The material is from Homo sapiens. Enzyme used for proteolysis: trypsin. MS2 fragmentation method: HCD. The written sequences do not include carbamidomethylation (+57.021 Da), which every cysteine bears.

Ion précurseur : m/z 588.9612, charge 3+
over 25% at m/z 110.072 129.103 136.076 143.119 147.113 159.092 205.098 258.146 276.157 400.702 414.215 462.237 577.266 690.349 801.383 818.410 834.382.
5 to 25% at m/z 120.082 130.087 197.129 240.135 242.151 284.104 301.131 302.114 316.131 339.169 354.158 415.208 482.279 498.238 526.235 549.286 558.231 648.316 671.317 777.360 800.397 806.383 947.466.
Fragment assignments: y1 (147.113) | y2 (276.157) | y3 (462.237) | y5 (690.349) | y6 (818.410) | b3 (414.215) | b5 (648.316) | b6 (777.360) | b7 (834.382) | b8 (947.466) | y1-H2O (129.103) | y1-NH3 (130.087) | y2-H2O (258.146) | y6-H2O (800.397) | y6-NH3 (801.383) | y6-H2O++ (400.702) | a7 (806.383) | int. LQ (242.151) | int. HY (301.131) | int. DW (302.114) | int. WE (316.131) | immonium H (110.072) | immonium Y (136.076) | immonium W (159.092)
Interpretation: YLHYAEGLQIDWEK
Confidence: very high, 98%
Alternatives: n/a
Theoretical neutral mass: 1763.8519 Da; Intensity explained: 72%; Cleavages seen: 9 of 13